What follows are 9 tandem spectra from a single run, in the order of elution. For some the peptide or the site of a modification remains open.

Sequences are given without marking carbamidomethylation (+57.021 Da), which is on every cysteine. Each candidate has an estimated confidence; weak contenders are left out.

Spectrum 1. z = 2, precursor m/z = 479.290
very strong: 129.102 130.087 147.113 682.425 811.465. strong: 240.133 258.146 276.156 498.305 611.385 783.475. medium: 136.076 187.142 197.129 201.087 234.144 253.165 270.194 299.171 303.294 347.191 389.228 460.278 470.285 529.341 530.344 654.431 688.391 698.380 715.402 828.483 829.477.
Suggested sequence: LRVELAEK - very high, 99%
Chemical formula: C42H76N12O13; Intensity explained: 83%; Backbone bonds with an ion: 5 of 7
Interpreted peaks:
m/z 147.11: y1
m/z 276.16: y2
m/z 347.19: y3
m/z 460.28: y4
m/z 688.39: y6
m/z 270.19: b2
m/z 498.31: b4
m/z 611.39: b5
m/z 682.43: b6
m/z 811.47: b7
m/z 129.10: y1-H2O
m/z 130.09: y1-NH3
m/z 258.15: y2-H2O
m/z 253.17: b2-NH3
m/z 654.43: a6
m/z 783.48: a7
m/z 470.29: p-H2O 2+
m/z 201.09: AE internal

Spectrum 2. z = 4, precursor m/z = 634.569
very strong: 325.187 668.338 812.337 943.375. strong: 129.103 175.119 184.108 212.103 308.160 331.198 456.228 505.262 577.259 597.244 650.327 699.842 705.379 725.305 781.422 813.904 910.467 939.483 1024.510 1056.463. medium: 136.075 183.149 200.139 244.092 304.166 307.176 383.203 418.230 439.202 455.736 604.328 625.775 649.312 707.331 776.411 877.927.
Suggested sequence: RPEPSTLENITDDKYATVSSPSK - very high, 99%
Chemical formula: C108H175N29O41; Intensity explained: 43%; Backbone bonds with an ion: 14 of 22
Interpreted peaks:
m/z 331.20: y3
m/z 418.23: y4
m/z 505.26: y5
m/z 604.33: y6
m/z 705.38: y7
m/z 776.41: y8
m/z 939.48: y9
m/z 649.31: y12 2+
m/z 699.84: y13 2+
m/z 877.93: y16 2+
m/z 383.20: b3
m/z 668.34: b6
m/z 781.42: b7
m/z 910.47: b8
m/z 455.74: b8 2+
m/z 1024.51: b9
m/z 129.10: y1-H2O
m/z 650.33: b6-H2O
m/z 244.09: EN internal
m/z 136.08: Imm-Y
Probably mixed in: NPIMSQCFDR, 2+, precursor 634.28. Ions: y1 175.12, b2 212.10, b3 325.19, b4 456.23, y4 597.24, y5 725.31, y6 812.34, y7 943.38, y8 1056.46

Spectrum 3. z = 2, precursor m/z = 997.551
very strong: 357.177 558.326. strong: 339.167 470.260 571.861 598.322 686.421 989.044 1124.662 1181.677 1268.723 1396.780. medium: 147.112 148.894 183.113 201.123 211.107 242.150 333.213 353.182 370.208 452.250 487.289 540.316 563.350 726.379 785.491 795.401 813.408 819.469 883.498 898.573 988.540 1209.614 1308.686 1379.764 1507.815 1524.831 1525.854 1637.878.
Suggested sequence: EVQLQQSGPELVKPGASVK - very high, 99%
Chemical formula: C87H148N24O29; Intensity explained: 86%; Backbone bonds with an ion: 13 of 18
Interpreted peaks:
m/z 147.11: y1
m/z 333.21: y3
m/z 558.33: y6
m/z 686.42: y7
m/z 785.49: y8
m/z 898.57: y9
m/z 1124.66: y11
m/z 1181.68: y12
m/z 1268.72: y13
m/z 1396.78: y14
m/z 1524.83: y15
m/z 819.47: y16 2+
m/z 883.50: y17 2+
m/z 357.18: b3
m/z 470.26: b4
m/z 598.32: b5
m/z 726.38: b6
m/z 813.41: b7
m/z 1209.61: b11
m/z 1308.69: b12
m/z 540.32: y6-H2O
m/z 1379.76: y14-NH3
m/z 1507.82: y15-NH3
m/z 211.11: b2-H2O
m/z 339.17: b3-H2O
m/z 452.25: b4-H2O
m/z 795.40: b7-H2O
m/z 201.12: a2
m/z 988.54: p-H2O 2+
m/z 989.04: p-NH3 2+
m/z 242.15: QL internal
m/z 370.21: QLQ internal

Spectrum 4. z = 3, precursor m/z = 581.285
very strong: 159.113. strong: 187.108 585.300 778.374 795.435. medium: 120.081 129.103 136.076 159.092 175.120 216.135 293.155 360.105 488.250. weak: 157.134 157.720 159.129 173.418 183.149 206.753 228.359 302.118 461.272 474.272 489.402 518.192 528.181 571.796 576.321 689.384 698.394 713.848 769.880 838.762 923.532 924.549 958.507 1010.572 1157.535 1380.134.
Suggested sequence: SVEDDWSKPLPPSER - very high, 99%
Chemical formula: C76H116N20O27; Intensity explained: 77%; Backbone bonds with an ion: 9 of 14
Interpreted peaks:
m/z 175.12: y1
m/z 488.25: y4
m/z 585.30: y5
m/z 293.16: y5 2+
m/z 698.39: y6
m/z 795.44: y7
m/z 923.53: y8
m/z 1010.57: y9
m/z 713.85: y12 2+
m/z 778.37: y13 2+
m/z 187.11: b2
m/z 1157.54: b10
m/z 159.11: a2
m/z 216.14: SK internal
m/z 360.11: EDD internal
m/z 159.09: Imm-W

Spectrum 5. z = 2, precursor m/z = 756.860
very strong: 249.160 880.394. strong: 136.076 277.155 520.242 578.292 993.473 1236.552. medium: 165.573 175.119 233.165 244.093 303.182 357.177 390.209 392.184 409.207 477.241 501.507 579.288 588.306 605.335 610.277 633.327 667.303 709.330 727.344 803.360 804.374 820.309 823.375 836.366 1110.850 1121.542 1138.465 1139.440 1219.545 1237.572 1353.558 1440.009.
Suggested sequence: YLDQIGNMTSSQR - very high, 99%
Chemical formula: C62H101N19O23S; Intensity explained: 77%; Backbone bonds with an ion: 11 of 12
Interpreted peaks:
m/z 175.12: y1
m/z 303.18: y2
m/z 390.21: y3
m/z 477.24: y4
m/z 578.29: y5
m/z 709.33: y6
m/z 823.38: y7
m/z 880.39: y8
m/z 993.47: y9
m/z 1121.54: y10
m/z 1236.55: y11
m/z 277.16: b2
m/z 392.18: b3
m/z 520.24: b4
m/z 633.33: b5
m/z 1219.55: y11-NH3
m/z 610.28: y11-NH3 2+
m/z 249.16: a2
m/z 244.09: DQ internal
m/z 357.18: LDQ internal
m/z 136.08: Imm-Y

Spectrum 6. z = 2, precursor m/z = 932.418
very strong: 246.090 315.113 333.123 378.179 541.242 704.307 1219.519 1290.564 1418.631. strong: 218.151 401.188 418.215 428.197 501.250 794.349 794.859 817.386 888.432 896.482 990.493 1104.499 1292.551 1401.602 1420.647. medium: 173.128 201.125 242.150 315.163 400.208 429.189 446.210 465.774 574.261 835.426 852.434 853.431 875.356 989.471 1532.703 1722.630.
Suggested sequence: MNSLQADDTAIYYCAK - very high, 99%
Chemical formula: C79H122N20O28S2; Intensity explained: 75%; Backbone bonds with an ion: 13 of 15
Interpreted peaks:
m/z 218.15: y2
m/z 378.18: y3
m/z 541.24: y4
m/z 704.31: y5
m/z 817.39: y6
m/z 888.43: y7
m/z 989.47: y8
m/z 1104.50: y9
m/z 1219.52: y10
m/z 1290.56: y11
m/z 1418.63: y12
m/z 246.09: b2
m/z 333.12: b3
m/z 446.21: b4
m/z 574.26: b5
m/z 875.36: b8
m/z 201.13: y2-NH3
m/z 1401.60: y12-NH3
m/z 315.11: b3-H2O
m/z 428.20: b4-H2O
m/z 429.19: b4-NH3
m/z 242.15: LQ internal
m/z 315.16: NSL internal

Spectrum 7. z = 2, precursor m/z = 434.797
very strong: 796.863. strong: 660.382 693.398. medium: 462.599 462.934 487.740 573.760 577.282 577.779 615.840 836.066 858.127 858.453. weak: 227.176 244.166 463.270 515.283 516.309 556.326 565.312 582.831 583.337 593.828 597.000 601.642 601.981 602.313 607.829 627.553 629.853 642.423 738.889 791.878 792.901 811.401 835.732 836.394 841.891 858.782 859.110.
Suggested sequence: no reliable match

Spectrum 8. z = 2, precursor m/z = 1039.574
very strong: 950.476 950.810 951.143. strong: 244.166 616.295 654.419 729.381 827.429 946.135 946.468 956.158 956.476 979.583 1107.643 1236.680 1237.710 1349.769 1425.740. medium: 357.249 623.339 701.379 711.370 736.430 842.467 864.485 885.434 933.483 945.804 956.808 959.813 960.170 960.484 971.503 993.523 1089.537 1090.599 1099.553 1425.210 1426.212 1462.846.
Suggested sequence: ITSEGQILEQPLDPSLIPK - high, 90%
Chemical formula: C93H156N22O31; Intensity explained: 36%; Backbone bonds with an ion: 8 of 18
Interpreted peaks:
m/z 244.17: y2
m/z 357.25: y3
m/z 654.42: y6
m/z 979.58: y9
m/z 1107.64: y10
m/z 1236.68: y11
m/z 1349.77: y12
m/z 1462.85: y13
m/z 616.30: b6
m/z 729.38: b7
m/z 842.47: b8
m/z 971.50: b9
m/z 1099.55: b10
m/z 1090.60: y10-NH3
m/z 711.37: b7-H2O
m/z 701.38: a7
m/z 623.34: PLDPSL internal

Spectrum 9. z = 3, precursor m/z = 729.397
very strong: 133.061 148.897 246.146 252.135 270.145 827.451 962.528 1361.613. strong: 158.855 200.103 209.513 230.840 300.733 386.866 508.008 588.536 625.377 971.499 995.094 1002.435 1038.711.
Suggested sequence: no confident match

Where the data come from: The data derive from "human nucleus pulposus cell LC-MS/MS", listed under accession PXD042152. Sample origin: Homo sapiens. The peptides come from proteins digested with trypsin. Spectra were acquired by HCD fragmentation; the instrument was Q Exactive.